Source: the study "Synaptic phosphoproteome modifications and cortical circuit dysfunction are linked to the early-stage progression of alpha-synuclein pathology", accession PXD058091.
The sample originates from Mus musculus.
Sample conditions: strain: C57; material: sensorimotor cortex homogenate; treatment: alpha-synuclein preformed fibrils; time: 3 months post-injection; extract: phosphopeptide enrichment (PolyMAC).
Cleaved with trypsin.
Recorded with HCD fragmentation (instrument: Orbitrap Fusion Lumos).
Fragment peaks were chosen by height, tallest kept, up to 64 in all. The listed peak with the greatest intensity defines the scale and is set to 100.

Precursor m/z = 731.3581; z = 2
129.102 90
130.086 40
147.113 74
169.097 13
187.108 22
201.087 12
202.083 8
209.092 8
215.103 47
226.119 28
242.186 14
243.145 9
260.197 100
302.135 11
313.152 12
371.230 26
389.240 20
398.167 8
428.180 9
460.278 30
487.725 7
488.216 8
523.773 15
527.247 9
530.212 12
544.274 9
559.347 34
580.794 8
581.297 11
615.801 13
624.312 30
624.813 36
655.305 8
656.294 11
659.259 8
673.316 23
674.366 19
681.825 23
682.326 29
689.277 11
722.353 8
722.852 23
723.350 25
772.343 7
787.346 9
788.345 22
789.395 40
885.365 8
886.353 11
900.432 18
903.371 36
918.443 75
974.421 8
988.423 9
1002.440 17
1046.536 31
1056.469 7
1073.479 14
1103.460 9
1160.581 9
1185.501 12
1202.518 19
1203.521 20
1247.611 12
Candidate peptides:
* VDSNKEDDVAELK (0.99)
Modifications: none | Molecular formula: C60H100N16O26 | Mass error: +1.5 ppm | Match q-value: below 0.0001 | Precursor neutral mass: 1460.702 Da | Order not fixed by the main ion series: none
Fragment assignments:
260.197  y2
129.102  y1-18
918.443  y8
147.113  y1
215.103  b2
130.086  y1-17
789.395  y7
903.371  b8
624.813  y11^2 isotope
559.347  y5
1046.536  y9
460.278  y4
624.312  y11^2
682.326  y12^2 isotope
371.230  y3-18
723.350  precursor-17^2 isotope
681.825  y12^2
673.316  b6
722.852  precursor-17^2
187.108  a2
788.345  b7
389.240  y3
1203.521  b11 isotope
1202.518  b11
900.432  y8-18
1002.440  b9
523.773  y9^2
242.186  y2-18
1073.479  b10
615.801  y11-17^2
201.087  int(AE)
1185.501  b11-17
1247.611  y11
302.135  b3
656.294  b6-17
581.297  y10^2 isotope
1160.581  y10
544.274  b5
527.247  b5-17
243.145  int(NK)
655.305  b6-18
202.083  int(SN)
722.353  precursor-18^2
885.365  b8-18
580.794  y10^2
398.167  b4-18